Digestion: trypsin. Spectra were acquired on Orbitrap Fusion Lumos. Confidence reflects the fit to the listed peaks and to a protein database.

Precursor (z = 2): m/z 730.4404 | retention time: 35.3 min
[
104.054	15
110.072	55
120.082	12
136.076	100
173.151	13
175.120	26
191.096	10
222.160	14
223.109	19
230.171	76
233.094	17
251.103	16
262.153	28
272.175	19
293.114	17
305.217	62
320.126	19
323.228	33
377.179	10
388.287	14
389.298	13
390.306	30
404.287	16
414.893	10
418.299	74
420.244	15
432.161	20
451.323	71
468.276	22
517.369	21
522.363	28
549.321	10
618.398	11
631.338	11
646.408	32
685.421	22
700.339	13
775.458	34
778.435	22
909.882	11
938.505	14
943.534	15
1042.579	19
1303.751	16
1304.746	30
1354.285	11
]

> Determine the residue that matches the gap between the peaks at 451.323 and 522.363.
The residue matching the gap of 71.040 is alanine (A), residue mass 71.037.

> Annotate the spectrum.
136.08 = Y immonium, 305.22 = intact tag, 390.31 = a1+, 418.30 = b1+, 451.32 = y1+, 517.37 = b2+, 522.36 = y2+, 646.41 = b3+, 685.42 = y3+, 775.46 = b4+, 938.51 = b5+, 1042.58 = y6+

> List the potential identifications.
[+304.2071]-IVEEYAK[+304.2071] (near certain)

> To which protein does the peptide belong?
Pre-mRNA-splicing factor SLU7 (Slu7, Q8BHJ9), residues 181 to 187.

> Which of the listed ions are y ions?
y1, y2, y3 and y6.

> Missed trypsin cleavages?
No, none.

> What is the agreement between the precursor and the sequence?
Against the calculated m/z of 730.4362, the error is +5.7 ppm.